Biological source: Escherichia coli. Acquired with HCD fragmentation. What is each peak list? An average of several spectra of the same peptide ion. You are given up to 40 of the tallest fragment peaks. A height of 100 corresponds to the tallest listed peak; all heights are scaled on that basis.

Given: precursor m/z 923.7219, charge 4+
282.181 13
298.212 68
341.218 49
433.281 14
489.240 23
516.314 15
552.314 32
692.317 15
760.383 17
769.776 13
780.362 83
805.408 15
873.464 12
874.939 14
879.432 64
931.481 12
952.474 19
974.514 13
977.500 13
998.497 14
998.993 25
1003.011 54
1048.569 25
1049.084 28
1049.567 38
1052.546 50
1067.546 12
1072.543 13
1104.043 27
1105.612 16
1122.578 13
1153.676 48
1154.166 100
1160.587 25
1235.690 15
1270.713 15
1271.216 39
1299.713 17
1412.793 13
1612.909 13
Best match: AMLQDIATLTGGTVISEEIGM[Oxidation]ELEKATLEDLGQAK
Est. probability: 0.60
Runners-up: none of these, 0.40
Identified fragments: 516.314 = y_5+ | 760.383 = y_7+ | 873.464 = y_8+ | 874.939 = y_16++ | 931.481 = y_17++ | 974.514 = y_9+ | 1104.043 = y_20++ | 1160.587 = y_21++